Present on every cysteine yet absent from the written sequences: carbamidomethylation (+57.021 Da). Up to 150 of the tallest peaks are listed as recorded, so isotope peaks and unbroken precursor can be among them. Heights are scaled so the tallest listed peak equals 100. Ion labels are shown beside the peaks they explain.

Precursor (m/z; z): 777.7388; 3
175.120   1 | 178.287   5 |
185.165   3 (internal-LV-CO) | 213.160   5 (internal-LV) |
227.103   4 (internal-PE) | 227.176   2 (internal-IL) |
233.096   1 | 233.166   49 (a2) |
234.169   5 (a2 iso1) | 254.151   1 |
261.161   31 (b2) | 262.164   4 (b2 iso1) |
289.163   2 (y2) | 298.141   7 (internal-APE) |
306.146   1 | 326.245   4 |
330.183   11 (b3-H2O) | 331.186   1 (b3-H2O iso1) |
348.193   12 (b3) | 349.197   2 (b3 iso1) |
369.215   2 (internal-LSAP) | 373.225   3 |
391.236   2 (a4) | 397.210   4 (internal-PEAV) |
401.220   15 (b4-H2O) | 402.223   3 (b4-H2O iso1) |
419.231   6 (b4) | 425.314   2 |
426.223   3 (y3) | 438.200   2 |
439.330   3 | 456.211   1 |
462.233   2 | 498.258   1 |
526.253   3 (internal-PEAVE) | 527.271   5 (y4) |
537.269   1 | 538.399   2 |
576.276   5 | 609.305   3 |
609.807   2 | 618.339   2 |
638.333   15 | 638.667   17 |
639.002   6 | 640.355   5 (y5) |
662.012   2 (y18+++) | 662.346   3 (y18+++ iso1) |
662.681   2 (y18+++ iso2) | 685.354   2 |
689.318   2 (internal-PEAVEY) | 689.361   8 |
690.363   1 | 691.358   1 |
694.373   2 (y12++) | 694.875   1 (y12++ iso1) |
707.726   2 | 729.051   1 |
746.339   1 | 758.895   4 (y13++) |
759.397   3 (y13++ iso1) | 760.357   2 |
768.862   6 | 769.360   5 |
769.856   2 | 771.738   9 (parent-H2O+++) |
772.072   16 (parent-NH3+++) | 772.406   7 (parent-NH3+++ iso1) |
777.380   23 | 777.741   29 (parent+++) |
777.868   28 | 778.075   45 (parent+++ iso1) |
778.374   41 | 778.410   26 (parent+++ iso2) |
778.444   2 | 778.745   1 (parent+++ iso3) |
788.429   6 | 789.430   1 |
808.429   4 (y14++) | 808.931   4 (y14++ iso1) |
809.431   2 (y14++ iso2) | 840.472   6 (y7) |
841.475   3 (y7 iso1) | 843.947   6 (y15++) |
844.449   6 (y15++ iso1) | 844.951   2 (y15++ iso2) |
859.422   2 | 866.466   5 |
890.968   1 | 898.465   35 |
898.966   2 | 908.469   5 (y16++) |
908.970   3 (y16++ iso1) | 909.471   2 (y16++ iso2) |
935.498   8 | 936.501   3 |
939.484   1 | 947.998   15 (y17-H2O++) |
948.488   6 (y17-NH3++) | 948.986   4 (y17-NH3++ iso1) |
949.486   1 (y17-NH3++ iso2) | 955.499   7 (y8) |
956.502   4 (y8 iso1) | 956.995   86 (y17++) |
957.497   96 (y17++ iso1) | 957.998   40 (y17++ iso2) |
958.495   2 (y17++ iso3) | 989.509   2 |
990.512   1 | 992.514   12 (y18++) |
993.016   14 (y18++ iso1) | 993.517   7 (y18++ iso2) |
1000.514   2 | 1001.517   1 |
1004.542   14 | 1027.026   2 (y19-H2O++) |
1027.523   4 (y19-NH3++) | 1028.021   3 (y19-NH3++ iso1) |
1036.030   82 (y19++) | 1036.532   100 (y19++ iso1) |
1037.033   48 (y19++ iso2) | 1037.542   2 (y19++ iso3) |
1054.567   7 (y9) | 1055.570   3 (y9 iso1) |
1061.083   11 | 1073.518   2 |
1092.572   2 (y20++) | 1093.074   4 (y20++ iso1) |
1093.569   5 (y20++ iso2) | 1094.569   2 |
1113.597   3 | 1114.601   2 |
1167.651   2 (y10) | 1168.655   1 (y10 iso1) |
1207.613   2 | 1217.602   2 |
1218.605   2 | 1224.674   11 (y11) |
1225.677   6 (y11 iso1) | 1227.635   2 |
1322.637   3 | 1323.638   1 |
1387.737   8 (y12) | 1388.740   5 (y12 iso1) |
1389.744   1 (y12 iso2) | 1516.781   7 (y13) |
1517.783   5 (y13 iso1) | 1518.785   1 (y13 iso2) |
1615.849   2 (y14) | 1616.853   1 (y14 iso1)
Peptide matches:
- FLSAPEAVEYGLVDSILTHRN, 0.99
PTMs: none
Elemental formula: C105H163N27O33
Precursor error: +1.7 ppm
Explained intensity: 75%
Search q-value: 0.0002
Source protein: ATP-dependent Clp protease proteolytic subunit (clpP, P0A6G9)
Location: 187-207
Residues whose order the peaks leave open: S15-I16, R20-N21

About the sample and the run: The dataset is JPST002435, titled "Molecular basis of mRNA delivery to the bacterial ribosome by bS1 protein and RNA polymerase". The sample was obtained from Escherichia coli. The digesting enzyme was trypsin. Spectra from Orbitrap Fusion Lumos, fragmentation method HCD.